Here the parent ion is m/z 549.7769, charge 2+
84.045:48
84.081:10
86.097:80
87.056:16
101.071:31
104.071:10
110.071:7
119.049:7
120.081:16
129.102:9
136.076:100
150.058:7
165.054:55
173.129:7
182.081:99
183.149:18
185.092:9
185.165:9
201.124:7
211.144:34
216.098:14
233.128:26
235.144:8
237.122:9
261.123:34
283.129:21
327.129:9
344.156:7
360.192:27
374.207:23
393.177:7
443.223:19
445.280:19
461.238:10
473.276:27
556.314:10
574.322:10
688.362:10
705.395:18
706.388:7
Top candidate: LPYVTNQTY [very strong]
Mods: none; Formula: C51H75N11O16; Precursor mass error: -0.1 ppm; Intensity explained: 79%; Cleavages seen: 7 of 8; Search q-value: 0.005; Source protein: Rho guanine nucleotide exchange factor 5 (ARHGEF5, Q12774); Residues: 1265-1273; Taxon: Homo sapiens; Precursor neutral mass: 1097.539 Da
Annotation: y_1 = 182.08, y_2 = 283.13, b_2 = 211.14, b_3 = 374.21, b_4 = 473.28, b_5 = 574.32, b_6 = 688.36, y_3-H2O = 393.18, b_5-H2O = 556.31, a_2 = 183.15, a_4 = 445.28, internal-VT-CO = 173.13, internal-VT = 201.12, internal-TN = 216.10, internal-PY-CO = 233.13, internal-PY = 261.12, internal-TNQ = 344.16, internal-PYV = 360.19, internal-VTNQ = 443.22, internal-PYVT = 461.24, Imm-Q-NH3 = 84.05, Imm-L/I = 86.10, Imm-N = 87.06, Imm-Q = 101.07, Imm-Y = 136.08

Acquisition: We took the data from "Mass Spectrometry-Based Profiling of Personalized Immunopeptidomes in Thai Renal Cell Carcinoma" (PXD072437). The biological material was derived from Homo sapiens. Sample details: material: kidney tumour tissue; clinical group: renal cell carcinoma; extract: HLA class I immunopeptides (W6/32 immunoprecipitation); fraction: 2. No enzymatic digestion preceded the measurement of these peptides. Instrument of acquisition: Q Exactive HF.